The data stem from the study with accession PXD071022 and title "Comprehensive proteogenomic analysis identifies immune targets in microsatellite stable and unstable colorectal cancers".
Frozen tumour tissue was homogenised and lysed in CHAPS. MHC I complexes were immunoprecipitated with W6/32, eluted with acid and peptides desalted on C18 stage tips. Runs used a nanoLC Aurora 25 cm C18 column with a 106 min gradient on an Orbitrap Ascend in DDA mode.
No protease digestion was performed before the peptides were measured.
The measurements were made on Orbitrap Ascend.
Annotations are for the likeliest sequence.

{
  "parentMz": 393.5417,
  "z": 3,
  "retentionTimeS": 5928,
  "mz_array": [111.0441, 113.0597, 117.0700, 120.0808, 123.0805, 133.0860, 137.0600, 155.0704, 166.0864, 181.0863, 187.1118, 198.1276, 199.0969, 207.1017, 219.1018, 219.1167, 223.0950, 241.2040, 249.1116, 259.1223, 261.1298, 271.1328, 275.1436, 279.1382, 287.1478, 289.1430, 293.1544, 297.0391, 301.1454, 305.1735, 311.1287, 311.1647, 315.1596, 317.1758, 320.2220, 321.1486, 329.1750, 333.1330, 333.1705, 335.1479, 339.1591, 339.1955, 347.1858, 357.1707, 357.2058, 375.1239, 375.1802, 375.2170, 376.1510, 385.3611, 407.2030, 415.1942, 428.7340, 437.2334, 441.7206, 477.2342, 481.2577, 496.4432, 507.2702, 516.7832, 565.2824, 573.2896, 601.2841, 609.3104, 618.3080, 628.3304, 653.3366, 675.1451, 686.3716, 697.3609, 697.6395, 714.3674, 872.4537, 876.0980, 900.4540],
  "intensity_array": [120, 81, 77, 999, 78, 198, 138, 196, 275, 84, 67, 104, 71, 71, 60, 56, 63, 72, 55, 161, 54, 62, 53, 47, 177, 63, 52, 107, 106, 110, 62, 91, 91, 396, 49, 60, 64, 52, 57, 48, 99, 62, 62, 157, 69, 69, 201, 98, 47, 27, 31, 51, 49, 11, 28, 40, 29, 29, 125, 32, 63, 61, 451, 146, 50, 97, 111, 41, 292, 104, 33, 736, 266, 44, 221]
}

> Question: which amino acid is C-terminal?
Phenylalanine (F).

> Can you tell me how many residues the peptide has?
Residue count: 9.

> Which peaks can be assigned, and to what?
- y1, 166.0864
- b3, 407.2030
- b5, 601.2841
- b5(2+), 301.1454
- b6, 714.3674
- b7, 900.4540
- b8(2+), 507.2702
- b7-H2O(2+), 441.7206
- a5, 573.2896
- a6, 686.3716
- a7, 872.4537
- F immonium, 120.0808

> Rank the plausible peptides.
SYRGHLWLF (confident, 99%)

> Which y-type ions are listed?
y1.

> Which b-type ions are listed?
b3, b5, b6, b7 and b8.